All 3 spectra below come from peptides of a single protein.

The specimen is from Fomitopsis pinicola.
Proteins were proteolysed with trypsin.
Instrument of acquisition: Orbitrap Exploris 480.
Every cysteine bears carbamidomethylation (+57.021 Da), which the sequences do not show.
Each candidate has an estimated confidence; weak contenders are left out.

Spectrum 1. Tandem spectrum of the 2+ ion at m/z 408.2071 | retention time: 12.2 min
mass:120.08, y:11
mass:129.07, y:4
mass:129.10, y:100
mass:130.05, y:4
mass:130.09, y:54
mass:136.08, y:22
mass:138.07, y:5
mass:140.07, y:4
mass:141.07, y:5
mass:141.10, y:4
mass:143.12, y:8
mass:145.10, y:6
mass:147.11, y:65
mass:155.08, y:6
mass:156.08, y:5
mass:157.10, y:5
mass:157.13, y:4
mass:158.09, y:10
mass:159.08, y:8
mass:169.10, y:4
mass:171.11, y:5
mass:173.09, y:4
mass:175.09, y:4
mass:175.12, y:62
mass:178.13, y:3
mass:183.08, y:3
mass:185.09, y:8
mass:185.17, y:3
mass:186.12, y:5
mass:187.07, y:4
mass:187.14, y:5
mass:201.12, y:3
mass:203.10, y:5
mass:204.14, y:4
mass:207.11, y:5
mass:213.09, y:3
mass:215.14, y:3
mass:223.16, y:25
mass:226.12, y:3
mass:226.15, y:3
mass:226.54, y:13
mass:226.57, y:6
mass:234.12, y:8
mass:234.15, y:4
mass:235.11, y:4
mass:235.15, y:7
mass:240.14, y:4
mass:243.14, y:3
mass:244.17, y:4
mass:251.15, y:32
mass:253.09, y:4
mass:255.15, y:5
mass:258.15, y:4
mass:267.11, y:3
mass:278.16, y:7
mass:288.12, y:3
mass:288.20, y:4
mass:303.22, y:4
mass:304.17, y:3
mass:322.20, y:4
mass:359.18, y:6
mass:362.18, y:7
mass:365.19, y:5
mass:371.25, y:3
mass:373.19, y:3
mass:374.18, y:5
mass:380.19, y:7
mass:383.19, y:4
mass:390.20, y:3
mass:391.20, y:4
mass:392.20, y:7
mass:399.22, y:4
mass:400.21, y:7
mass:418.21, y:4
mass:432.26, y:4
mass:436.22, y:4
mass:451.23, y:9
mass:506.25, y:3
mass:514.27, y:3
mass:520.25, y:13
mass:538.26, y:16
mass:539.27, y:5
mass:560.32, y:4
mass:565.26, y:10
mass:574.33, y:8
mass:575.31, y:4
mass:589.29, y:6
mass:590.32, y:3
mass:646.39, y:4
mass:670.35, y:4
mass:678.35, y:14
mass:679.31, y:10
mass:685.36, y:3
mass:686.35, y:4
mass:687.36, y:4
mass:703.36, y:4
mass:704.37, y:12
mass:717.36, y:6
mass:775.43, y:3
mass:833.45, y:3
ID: HLEASMK - secure
Peak identities:
mz,ion
147.11,y1
278.16,y2
365.19,y3
436.22,y4
565.26,y5
678.35,y6
251.15,b2
380.19,b3
451.23,b4
226.12,b4(2+)
538.26,b5
129.10,y1-H2O
130.09,y1-NH3
418.21,y4-H2O
362.18,b3-H2O
520.25,b5-H2O
223.16,a2
288.12,int(EAS)

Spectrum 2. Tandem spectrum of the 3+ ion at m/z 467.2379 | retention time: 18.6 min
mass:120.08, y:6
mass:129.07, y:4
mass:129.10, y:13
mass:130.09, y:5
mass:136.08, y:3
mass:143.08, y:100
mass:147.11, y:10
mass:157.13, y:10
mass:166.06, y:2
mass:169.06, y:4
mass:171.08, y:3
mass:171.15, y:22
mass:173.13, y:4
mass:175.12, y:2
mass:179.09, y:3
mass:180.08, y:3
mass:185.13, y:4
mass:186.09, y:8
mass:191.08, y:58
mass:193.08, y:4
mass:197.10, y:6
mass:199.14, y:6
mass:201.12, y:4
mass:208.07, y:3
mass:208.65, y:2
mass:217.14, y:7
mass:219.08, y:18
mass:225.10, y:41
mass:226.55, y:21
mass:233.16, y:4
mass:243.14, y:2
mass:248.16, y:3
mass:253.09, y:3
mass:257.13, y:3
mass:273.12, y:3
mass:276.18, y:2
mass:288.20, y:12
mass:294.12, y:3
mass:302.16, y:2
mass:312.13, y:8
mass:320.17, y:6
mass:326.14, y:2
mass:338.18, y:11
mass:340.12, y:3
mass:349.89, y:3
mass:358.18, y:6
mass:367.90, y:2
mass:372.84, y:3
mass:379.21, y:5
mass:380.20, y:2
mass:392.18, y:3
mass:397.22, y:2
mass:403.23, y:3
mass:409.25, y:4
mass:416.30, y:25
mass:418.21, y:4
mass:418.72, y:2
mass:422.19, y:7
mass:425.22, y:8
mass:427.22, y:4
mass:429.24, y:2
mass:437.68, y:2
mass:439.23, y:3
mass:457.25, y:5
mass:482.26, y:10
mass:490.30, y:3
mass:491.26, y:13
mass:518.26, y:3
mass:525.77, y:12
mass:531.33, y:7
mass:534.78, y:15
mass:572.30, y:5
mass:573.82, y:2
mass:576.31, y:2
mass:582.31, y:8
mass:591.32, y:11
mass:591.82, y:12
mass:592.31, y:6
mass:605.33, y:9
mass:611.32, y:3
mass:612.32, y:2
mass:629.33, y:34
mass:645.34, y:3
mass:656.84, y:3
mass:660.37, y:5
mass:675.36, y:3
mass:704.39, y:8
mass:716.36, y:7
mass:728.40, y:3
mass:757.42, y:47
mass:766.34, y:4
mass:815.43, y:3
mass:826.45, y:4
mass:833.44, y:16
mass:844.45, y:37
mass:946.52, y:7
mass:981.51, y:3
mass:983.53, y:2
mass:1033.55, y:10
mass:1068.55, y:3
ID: SMISHSPEDLRK - secure
Peak identities:
mz,ion
147.11,y1
416.30,y3
208.65,y3(2+)
531.33,y4
660.37,y5
757.42,y6
379.21,y6(2+)
844.45,y7
981.51,y8
491.26,y8(2+)
1068.55,y9
534.78,y9(2+)
591.32,y10(2+)
656.84,y11(2+)
219.08,b2
129.10,y1-H2O
130.09,y1-NH3
826.45,y7-H2O
482.26,y8-H2O(2+)
525.77,y9-H2O(2+)
582.31,y10-H2O(2+)
191.08,a2
294.12,int(SHS-H2O)
312.13,int(SHS)
320.17,int(ISH-H2O)
338.18,int(ISH)
425.22,int(ISHS)
591.82,y10(2+) iso1

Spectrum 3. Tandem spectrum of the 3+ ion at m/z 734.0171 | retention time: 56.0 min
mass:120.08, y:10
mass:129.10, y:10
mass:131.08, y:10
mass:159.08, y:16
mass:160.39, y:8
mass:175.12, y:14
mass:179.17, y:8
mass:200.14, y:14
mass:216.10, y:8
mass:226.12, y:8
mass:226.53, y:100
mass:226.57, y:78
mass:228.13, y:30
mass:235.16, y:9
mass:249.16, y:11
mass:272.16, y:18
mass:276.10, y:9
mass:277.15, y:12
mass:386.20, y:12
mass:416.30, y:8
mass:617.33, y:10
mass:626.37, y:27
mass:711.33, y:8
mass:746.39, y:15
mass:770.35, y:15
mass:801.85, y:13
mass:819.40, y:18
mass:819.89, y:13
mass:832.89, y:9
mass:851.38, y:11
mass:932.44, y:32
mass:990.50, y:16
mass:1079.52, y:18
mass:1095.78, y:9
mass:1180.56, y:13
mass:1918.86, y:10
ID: SALNIVM[+15.9949]GAM[+15.9949]TFGEEGKEGAR - secure
Peak identities:
mz,ion
175.12,y1
617.33,y6
746.39,y7
932.44,y9
1079.52,y10
1180.56,y11
801.85,y15(2+)
851.38,y16(2+)
159.08,b2
272.16,b3
386.20,b4
131.08,a2
276.10,int(M[+15.9949]GA)
120.08,imm(F)

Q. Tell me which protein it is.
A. NADP-dependent oxidoreductase domain-containing protein (FOMPIDRAFT_1124669, S8FCD8, Fomitopsis schrenkii).

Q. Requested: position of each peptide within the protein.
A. SALNIVMGAMTFGEEGKEGAR (7-27), SMISHSPEDLRK (95-106), HLEASMK (107-113).

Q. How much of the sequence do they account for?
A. Of 340 residues, they cover 40 (12%).